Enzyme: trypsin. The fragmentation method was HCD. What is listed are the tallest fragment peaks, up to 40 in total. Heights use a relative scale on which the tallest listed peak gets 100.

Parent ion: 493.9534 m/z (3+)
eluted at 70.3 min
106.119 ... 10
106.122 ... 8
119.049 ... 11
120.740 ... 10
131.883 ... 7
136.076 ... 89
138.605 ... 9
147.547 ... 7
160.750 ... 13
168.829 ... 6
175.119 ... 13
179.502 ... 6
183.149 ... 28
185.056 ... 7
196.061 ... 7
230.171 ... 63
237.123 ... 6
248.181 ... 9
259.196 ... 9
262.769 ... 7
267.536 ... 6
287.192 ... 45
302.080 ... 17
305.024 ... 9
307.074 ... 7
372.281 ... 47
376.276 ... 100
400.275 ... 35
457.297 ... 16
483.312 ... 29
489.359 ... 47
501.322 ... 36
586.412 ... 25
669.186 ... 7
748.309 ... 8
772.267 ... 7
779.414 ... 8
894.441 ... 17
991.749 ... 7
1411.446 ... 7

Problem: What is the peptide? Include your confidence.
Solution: [+229.1629]-GITYDDPIK[+229.1629]
Posterior probability: 99%
Other contenders: none

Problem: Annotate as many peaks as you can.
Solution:
376.276 y1+
136.076 immonium Y
230.171 intact tag
489.359 y2+
372.281 a2+
287.192 b1+
501.322 b3+
400.275 b2+
483.312 b3-H2O+
586.412 y3+
894.441 b6+
259.196 a1+
779.414 b5+

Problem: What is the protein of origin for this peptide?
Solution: Probable ATP-dependent RNA helicase DDX41 (DDX41, Q9UJV9), residues 135 to 143.

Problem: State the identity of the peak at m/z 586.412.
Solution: Assignment for m/z 586.412: y3+, i.e. the last 3 residues (PIK), charge 1+.

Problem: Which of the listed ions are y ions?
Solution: y1, y2 and y3.